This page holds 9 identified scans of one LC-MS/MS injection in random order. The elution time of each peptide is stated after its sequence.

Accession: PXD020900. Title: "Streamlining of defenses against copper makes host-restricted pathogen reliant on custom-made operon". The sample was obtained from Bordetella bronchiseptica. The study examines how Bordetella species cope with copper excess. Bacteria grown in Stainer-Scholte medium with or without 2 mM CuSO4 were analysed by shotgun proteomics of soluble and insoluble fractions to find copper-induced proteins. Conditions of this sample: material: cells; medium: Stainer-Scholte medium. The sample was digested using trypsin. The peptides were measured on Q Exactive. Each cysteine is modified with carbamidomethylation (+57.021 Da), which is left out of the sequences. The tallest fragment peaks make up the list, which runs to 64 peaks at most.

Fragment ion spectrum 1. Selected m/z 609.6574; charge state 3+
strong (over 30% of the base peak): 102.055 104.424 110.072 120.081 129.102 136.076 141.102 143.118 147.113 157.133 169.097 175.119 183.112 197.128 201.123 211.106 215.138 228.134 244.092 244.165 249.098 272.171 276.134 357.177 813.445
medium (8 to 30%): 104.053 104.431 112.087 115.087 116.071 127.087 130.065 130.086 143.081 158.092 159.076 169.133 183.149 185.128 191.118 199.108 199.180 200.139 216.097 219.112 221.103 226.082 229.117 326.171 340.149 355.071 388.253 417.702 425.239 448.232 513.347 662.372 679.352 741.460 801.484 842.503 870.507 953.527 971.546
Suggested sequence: INEITGNNTELDRLPK
Est. probability: 99%
Fragment annotation:
y1-H2O	129.102
b2	228.134
y2	244.165
Imm-E	102.055
b3	357.177
y1	147.113
b2-NH3	211.106
y8	971.546
y1-NH3	130.086
y12^2+	679.352
Imm-R-NH3	112.087
y7	870.507
a2	200.139
b3-NH3	340.149
y8-H2O	953.527
y4	513.347
y6	741.460
Eluted at 122.9 min

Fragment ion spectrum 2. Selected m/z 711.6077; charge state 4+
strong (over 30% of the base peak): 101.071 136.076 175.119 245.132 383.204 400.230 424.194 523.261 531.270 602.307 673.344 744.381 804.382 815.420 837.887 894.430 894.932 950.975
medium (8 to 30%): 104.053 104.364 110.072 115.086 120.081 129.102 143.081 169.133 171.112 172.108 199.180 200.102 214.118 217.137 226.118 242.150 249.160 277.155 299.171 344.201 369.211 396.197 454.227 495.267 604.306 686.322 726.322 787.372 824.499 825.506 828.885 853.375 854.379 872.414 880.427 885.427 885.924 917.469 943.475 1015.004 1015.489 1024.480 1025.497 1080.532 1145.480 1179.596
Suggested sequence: AGSAHVYTLDEDRTGTLLQAAAAMPQR
Est. probability: 99%
Fragment annotation:
y6	673.344
y3	400.230
y5	602.307
b17^2+ isotope	894.932
a2	101.071
y7	744.381
b17^2+	894.430
y4	531.270
Imm-Y	136.076
y8	815.420
y1	175.119
b6	523.261
y3-NH3	383.204
b5	424.194
b18^2+	950.975
b16^2+	837.887
int(AA)	143.081
a5	396.197
Imm-H	110.072
Imm-M	104.053
int(PQ)	226.118
b17-NH3^2+	885.924
int(AA-CO)	115.086
b10	1015.489
int(LQ)	242.150
b17-H2O^2+	885.427
b8	787.372
int(QA)	200.102
y9	943.475
int(AAA)	214.118
int(QA-CO)	172.108
a6	495.267
b19^2+	1015.004
b16-H2O^2+	828.885
b7	686.322
Apparently also in the isolation window: LMVYLGTDVDAAR, charge 2, m/z 712.37; its peaks: b2 245.132, b3 344.201, y8 804.382, y9 917.469, y10 1080.532, y11 1179.596
Eluted at 169.2 min

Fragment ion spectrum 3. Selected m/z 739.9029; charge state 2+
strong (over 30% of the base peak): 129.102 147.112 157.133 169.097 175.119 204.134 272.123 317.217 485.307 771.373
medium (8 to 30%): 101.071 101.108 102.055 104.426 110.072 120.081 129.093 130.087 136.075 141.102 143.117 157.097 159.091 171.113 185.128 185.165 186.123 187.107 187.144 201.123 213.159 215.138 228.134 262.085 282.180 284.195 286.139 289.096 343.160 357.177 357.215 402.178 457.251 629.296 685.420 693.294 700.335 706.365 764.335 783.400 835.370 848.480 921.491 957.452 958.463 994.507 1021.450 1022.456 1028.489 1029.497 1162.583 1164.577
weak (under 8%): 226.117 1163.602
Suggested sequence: KTCQLYSLPALGK
Est. probability: 99%
Fragment annotation:
y1-H2O	129.102
y2	204.134
y5	485.307
y1	147.112
y3	317.217
y1-NH3	130.087
Imm-Y	136.075
b8	994.507
Imm-Q	101.071
y2-H2O	186.123
int(CQL)	402.178
y8	848.480
int(LPA)	282.180
y2-NH3	187.107
b10	1162.583
y7	685.420
a1	101.108
Apparently also in the isolation window: VGDLAWAAGDM(ox)QAR, charge 2, m/z 738.84; its peaks: b2 157.097, y1 175.119, b3 272.123, y6 693.294, y7 764.335, y8 835.370, y9 1021.450
Eluted at 127.5 min

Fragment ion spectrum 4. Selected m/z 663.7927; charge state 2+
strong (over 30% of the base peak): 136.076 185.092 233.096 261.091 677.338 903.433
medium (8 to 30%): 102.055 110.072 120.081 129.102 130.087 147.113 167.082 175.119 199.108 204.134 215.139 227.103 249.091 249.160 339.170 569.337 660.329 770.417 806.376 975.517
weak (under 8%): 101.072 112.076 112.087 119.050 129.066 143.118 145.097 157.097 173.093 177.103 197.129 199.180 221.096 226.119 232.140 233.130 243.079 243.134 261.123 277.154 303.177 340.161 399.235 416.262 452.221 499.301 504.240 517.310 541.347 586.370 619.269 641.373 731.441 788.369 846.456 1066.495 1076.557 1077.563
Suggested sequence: EMYPEPQNYR
Est. probability: 99%
Fragment annotation:
Imm-Y	136.076
y5	677.338
y7	903.433
a2	233.096
b2	261.091
y1	175.119
int(PE-CO)	199.108
int(PE)	227.103
y6	806.376
a1	102.055
y5^2+	339.170
y8	1066.495
y3	452.221
Imm-Q	101.072
int(PQ)	226.119
int(YP)	261.123
int(YP-CO)	233.130
b2-H2O	243.079
Imm-R-NH3	112.087
y6-H2O	788.369
int(PQN)	340.161
Apparently also in the isolation window: M(ox)TTEDTLTIAGR, charge 2, m/z 662.82; its peaks: y2 232.140, b2 249.091, y3 303.177, y4 416.262, y5 517.310, y7 731.441, y9 975.517, y10 1076.557
Eluted at 97.7 min

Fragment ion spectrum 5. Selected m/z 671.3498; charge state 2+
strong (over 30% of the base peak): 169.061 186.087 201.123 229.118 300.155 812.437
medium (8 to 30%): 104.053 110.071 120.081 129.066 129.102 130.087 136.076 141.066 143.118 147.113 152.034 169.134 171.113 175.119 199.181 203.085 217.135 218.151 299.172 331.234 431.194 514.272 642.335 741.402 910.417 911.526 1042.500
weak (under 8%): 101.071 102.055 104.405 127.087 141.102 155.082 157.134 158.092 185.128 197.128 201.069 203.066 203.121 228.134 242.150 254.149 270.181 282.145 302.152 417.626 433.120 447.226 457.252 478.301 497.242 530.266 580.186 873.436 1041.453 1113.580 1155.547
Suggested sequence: DLAMVAVQGPNAR
Est. probability: 99%
Fragment annotation:
b3	300.155
b2	229.118
y8	812.437
a2	201.123
y5	514.272
y1	175.119
y7	741.402
y6	642.335
Imm-M	104.053
b4	431.194
Imm-Q	101.071
int(AMV)	302.152
y11	1113.580
b5	530.266
int(VAV)	270.181
y1-NH3	158.092
b3-H2O	282.145
y5-NH3	497.242
y4	457.252
Apparently also in the isolation window: GQIMSDDDFLAK, charge 2, m/z 670.31; its peaks: y1 147.113, b2 186.087, y2 218.151, b3 299.172, y3 331.234, y4 478.301, y8 910.417, y9 1041.453
Eluted at 143.4 min

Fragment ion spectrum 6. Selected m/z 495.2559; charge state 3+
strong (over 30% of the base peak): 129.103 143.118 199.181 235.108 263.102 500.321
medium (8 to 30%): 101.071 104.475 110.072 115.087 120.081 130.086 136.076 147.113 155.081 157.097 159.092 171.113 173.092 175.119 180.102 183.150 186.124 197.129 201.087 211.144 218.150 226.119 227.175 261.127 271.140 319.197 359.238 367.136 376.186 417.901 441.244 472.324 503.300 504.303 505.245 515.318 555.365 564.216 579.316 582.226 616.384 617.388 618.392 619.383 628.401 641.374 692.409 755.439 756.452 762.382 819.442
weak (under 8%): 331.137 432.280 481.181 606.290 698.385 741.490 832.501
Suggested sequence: GGHDNTPIIM(ox)LTAK
Est. probability: 99%
Fragment annotation:
y1-H2O	129.103
Imm-H	110.072
y1	147.113
y6-CH4SO	628.401
b6	582.226
y6	692.409
b6-H2O	564.216
y3	319.197
y1-NH3	130.086
b4	367.136
y5	579.316
y5-CH4SO	515.318
y2	218.150
b7-H2O^2+	331.137
y4	432.280
b5	481.181
y7-CH4SO	741.490
Eluted at 102.3 min

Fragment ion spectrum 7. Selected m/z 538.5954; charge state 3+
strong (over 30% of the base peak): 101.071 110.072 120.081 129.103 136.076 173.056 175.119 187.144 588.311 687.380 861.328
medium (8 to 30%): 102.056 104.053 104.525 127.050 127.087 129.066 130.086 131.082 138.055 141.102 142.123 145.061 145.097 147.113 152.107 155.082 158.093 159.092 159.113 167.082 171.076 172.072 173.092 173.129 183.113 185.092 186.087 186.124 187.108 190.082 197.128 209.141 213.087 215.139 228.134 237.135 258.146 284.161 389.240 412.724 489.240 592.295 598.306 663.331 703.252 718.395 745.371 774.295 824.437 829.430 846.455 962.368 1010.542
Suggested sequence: DGQTAMSVHVVQGER
Est. probability: 99%
Fragment annotation:
Imm-H	110.072
y1	175.119
Imm-Q	101.071
y5	588.311
y6	687.380
b2	173.056
y7	824.437
Imm-M	104.053
a2	145.061
Imm-E	102.056
y11-NH3^2+	598.306
y9	1010.542
y1-NH3	158.093
y4	489.240
y7^2+	412.724
Eluted at 85.1 min

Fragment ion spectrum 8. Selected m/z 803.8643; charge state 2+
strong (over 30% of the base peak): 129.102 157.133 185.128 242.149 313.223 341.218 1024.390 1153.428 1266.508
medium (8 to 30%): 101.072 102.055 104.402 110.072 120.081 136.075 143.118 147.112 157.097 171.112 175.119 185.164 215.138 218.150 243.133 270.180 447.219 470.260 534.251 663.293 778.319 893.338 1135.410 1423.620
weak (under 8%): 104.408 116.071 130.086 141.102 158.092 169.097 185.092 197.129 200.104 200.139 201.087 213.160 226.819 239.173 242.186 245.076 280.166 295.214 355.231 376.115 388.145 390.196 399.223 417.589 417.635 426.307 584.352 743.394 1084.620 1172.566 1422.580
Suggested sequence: AIGVLEMDDESGGDAK
Est. probability: 99%
Fragment annotation:
a2	157.133
b3	242.149
y1-H2O	129.102
b2	185.128
y12	1266.508
a4	313.223
y10	1024.390
y11	1153.428
b4	341.218
y2	218.150
int(IGV)	270.180
y9	893.338
y6	534.251
int(LE)	243.133
y5	447.219
y1	147.112
y8	778.319
y7	663.293
int(LE-CO)	215.138
int(GV)	157.097
int(IG-CO)	143.118
Imm-E	102.055
y11-H2O	1135.410
int(VL-CO)	185.164
int(IG)	171.112
y4	390.196
y1-NH3	130.086
y2-H2O	200.139
int(VL)	213.160
int(DE)	245.076
int(GVLE)	399.223
int(EMD)	376.115
Eluted at 136.3 min

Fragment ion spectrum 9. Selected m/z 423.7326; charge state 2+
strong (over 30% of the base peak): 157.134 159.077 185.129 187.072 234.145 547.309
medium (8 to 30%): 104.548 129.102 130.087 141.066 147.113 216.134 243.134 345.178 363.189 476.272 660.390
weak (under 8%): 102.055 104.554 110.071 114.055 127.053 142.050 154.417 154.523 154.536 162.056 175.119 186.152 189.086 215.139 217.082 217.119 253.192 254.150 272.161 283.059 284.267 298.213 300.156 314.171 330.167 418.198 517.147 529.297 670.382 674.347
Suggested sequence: DALALESK
Est. probability: 99%
Fragment annotation:
a2	159.077
y2	234.145
y5	547.309
b2	187.072
int(AL)	185.129
int(AL-CO)	157.134
y3-H2O	345.178
y1-H2O	129.102
y4	476.272
y6	660.390
y3	363.189
y1	147.113
y2-H2O	216.134
y1-NH3	130.087
int(LE)	243.134
b3	300.156
int(ALE)	314.171
int(LE-CO)	215.139
Imm-E	102.055
y5-H2O	529.297
a3	272.161
int(LES)	330.167
int(LAL)	298.213
y2-NH3	217.119
int(ES)	217.082
int(ES-CO)	189.086
Eluted at 76.3 min